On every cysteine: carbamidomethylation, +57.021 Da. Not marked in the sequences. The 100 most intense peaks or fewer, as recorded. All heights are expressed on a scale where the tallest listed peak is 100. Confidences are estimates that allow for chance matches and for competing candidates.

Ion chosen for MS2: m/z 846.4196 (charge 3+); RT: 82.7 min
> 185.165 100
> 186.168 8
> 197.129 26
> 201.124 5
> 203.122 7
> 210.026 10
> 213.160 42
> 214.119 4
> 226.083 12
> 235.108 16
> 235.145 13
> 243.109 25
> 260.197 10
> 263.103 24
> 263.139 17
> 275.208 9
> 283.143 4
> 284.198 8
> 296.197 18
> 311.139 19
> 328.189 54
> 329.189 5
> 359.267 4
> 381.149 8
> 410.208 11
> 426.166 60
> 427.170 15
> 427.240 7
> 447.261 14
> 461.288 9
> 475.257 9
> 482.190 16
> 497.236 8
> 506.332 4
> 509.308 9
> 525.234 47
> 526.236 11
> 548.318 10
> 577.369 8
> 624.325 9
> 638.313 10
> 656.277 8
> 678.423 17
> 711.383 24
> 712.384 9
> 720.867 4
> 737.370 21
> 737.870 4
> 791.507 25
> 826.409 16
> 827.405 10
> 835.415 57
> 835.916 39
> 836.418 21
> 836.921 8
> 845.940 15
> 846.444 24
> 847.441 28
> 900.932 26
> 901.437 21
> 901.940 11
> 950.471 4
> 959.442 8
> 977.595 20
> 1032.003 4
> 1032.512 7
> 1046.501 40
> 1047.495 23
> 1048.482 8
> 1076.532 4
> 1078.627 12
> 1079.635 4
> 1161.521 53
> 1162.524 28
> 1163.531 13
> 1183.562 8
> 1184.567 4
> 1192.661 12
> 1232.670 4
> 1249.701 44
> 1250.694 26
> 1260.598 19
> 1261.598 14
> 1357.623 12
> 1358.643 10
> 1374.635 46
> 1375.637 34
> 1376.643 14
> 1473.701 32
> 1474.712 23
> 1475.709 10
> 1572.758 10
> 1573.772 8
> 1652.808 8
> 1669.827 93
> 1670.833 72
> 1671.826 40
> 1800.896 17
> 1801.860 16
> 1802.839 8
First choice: LVDFYVMPVVNVDGYDYSWKK
Reliability: almost certain, 99%
PTMs: none
Elemental formula: C121H173N25O33S
Mass error: +0.8 ppm
Explained intensity: 74%
Backbone bonds with an ion: 17 of 20
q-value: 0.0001
Protein's organism: Homo sapiens
Neutral mass: 2536.237 Da
Marked peaks: 185.165 a(2)+, 1669.827 y(14)+, 1670.833 y(14)+ 13C, 426.166 DFY internal, 835.415 y(14)++, 328.189 b(3)+, 1161.521 y(9)+, 525.234 VDFY internal, 1374.635 y(11)+, 213.160 b(2)+, 1046.501 y(8)+, 1671.826 y(14)+ 13C2, 835.916 y(14)++ 13C, 1375.637 y(11)+ 13C, 1473.701 y(12)+, 1162.524 y(9)+ 13C, 197.129 PV internal, 900.932 y(15)++, 711.383 y(5)+, 263.103 DF internal, 1047.495 y(8)+ 13C, 1474.712 y(12)+ 13C, 901.437 y(15)++ 13C, 836.418 y(14)++ 13C2, 1260.598 y(10)+, 311.139 FY internal, 296.197 PVV internal, 263.139 YV internal, 235.108 DF-CO internal, 826.409 y(6)+, 427.170 DFY internal 13C, 1376.643 y(11)+ 13C2, 447.261 a(4)+, 1261.598 y(10)+ 13C, 235.145 YV-CO internal, 1163.531 y(9)+ 13C2, 410.208 FYV internal, 526.236 VDFY internal 13C, 901.940 y(15)++ 13C2, 827.405 y(6)+ 13C, 638.313 b(5)+, 548.318 y(4)+, 1572.758 y(13)+, 1475.709 y(12)+ 13C2, 509.308 PVVNV internal, 275.208 y(2)+, 712.384 y(5)+ 13C, 475.257 b(4)+, 461.288 y(3)+, 1652.808 y(14)-NH3+, 186.168 a(2)+ 13C, 1573.772 y(13)+ 13C, 836.921 y(14)++ 13C3, 427.240 VMPV internal, 1032.512 y(17)++ 13C, 329.189 b(3)+ 13C, 214.119 VN internal, 283.143 FY-CO internal, 1032.003 y(17)++, 950.471 y(16)++

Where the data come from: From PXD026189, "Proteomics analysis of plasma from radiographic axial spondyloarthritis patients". Sample species: Homo sapiens. The sample: material: depleted plasma; treatment: adalimumab; clinical group: axial spondyloarthritis, non-responder. Proteolytic enzyme: trypsin. Acquisition instrument: Q Exactive HF.